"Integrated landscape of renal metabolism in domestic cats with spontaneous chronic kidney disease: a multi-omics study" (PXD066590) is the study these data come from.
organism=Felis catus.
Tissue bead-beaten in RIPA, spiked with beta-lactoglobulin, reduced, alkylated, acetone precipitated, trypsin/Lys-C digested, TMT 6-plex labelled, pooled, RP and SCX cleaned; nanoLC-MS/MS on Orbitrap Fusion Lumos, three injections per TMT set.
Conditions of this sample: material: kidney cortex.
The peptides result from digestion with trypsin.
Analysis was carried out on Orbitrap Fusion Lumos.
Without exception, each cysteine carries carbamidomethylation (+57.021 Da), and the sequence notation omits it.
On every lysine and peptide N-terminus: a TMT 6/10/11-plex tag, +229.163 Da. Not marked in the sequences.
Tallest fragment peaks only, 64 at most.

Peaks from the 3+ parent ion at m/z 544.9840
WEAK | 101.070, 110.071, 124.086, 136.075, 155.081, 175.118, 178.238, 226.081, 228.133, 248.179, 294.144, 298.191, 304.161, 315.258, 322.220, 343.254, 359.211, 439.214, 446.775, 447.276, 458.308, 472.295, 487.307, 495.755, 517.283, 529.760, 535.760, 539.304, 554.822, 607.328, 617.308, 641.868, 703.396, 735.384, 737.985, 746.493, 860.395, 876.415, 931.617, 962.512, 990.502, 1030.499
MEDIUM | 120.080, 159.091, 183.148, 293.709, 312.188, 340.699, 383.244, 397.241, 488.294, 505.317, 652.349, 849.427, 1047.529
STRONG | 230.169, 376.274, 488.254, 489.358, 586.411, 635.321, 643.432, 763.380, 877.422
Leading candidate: EEFQNLGPIK (99%)
Formula: C69[13C]8H123N15[15N]2O21
Monoisotopic mass: 1631.9289 Da
Error: +0.8 ppm
Protein match: Solute carrier family 13 member 3 (SLC13A3, A0ABI7YKD9)
Residues: 325-334
Taxon: Felis catus
Stretches of unproven order: none
Explained peaks: 376.274 = y1, 877.422 = b5, 643.432 = y4, 586.411 = y3, 763.380 = b4, 635.321 = b3, 488.254 = b2, 489.358 = y2, 230.169 = whole tag, 293.709 = y3 2+, 120.080 = F immonium, 849.427 = a5, 1047.529 = b7, 735.384 = a4, 607.328 = a3, 990.502 = b6, 359.211 = b1, 155.081 = int. GP, 101.070 = Q immonium, 860.395 = b5-NH3, 1030.499 = b7-NH3, 617.308 = b3-H2O, 322.220 = y4 2+, 228.133 = int. NL, 962.512 = a6, 539.304 = precursor-NH3 3+